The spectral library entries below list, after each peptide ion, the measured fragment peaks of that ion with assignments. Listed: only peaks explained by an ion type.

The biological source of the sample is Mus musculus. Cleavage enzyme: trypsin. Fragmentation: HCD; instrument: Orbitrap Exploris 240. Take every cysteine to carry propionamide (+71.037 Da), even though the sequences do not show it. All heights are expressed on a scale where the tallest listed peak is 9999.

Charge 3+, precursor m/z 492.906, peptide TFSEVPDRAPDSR
158.094 <432> (y1-NH3)
175.119 <2110> (y1)
221.128 <9999> (a2)
249.125 <1195> (b2)
262.151 <8979> (y2)
351.187 <1100> (y6²⁺)
440.226 <438> (internal-PDRA)
448.712 <474> (y8-NH3²⁺)
457.229 <1291> (y8²⁺)
506.761 <2024> (y9²⁺)
571.287 <776> (y10²⁺)
614.799 <6484> (y11²⁺)
652.306 <765> (internal-PDRAPD)
688.331 <751> (y12²⁺)
896.435 <719> (y8-NH3)
Conf.: near certain

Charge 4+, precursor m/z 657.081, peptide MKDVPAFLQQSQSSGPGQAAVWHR
224.103 <2699> (internal-SGP-H2O)
242.114 <3767> (internal-SGP)
283.140 <2576> (internal-PGQ)
312.177 <3450> (y2)
316.166 <3354> (internal-PAF)
375.170 <2541> (b3)
474.239 <4108> (b4)
498.256 <9601> (y3)
511.270 <5223> (y9²⁺)
539.782 <3296> (y10²⁺)
583.302 <2912> (y11²⁺)
597.326 <4378> (y4)
626.812 <5312> (y12²⁺)
642.327 <3065> (b6)
668.362 <6250> (y5)
734.354 <6840> (y14²⁺)
739.395 <7739> (y6)
789.393 <9999> (b7)
789.879 <3521> (y15-NH3²⁺)
853.904 <2551> (y16-NH3²⁺)
902.479 <4481> (b8)
1021.529 <4168> (y9)
1078.553 <4335> (y10)
1165.591 <2724> (y11)
Conf.: near certain

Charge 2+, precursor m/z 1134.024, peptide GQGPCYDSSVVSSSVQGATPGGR
386.214 <9999> (y4)
487.260 <3326> (y5)
615.322 <3634> (y7)
743.379 <2728> (y8)
842.453 <1571> (y9)
929.484 <1753> (y10)
1012.966 <2060> (y20²⁺)
1016.510 <3164> (y11)
1041.479 <3036> (y21²⁺)
1103.552 <8719> (y12)
1125.017 <1098> (prec-H2O²⁺)
1125.502 <1170> (prec-NH3²⁺)
1202.609 <8984> (y13)
1301.683 <3302> (y14)
1388.709 <3451> (y15)
1475.744 <5175> (y16)
1590.774 <6004> (y17)
1753.820 <3103> (y18)
Conf.: near certain